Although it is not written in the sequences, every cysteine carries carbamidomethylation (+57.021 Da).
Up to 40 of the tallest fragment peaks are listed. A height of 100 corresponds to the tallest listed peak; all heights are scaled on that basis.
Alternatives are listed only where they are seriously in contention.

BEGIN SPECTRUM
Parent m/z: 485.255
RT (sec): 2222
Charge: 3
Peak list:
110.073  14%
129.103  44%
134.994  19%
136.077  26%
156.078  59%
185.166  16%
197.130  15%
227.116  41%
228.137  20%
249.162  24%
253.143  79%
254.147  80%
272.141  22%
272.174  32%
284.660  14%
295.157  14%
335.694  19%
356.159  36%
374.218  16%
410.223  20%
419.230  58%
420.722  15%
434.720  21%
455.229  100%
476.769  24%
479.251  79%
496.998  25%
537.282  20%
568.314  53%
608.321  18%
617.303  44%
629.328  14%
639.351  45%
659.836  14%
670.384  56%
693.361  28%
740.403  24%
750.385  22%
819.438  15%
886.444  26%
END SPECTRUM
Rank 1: MKEEVPTALVEAH (98%)
PTMs: none | Calculated mass: 1452.7283 Da | Bond coverage: 8 of 12 | Observed mass: 1452.743 Da
Annotated peaks: 110.073 [imm(H)]; 156.078 [y(1)]; 197.130 [VP internal]; 227.116 [y(2)]; 284.660 [y(5)²⁺]; 356.159 [y(3)]; 410.223 [y(8)-H2O²⁺]; 419.230 [y(8)²⁺]; 434.720 [b(8)-H2O²⁺]; 455.229 [y(4)]; 479.251 [p-H2O³⁺]; 568.314 [y(5)]; 617.303 [b(5)]; 639.351 [y(6)]; 740.403 [y(7)]; 819.438 [y(8)-H2O]; 886.444 [b(8)]

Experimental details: Organism: Homo sapiens. Fragmentation technique: HCD.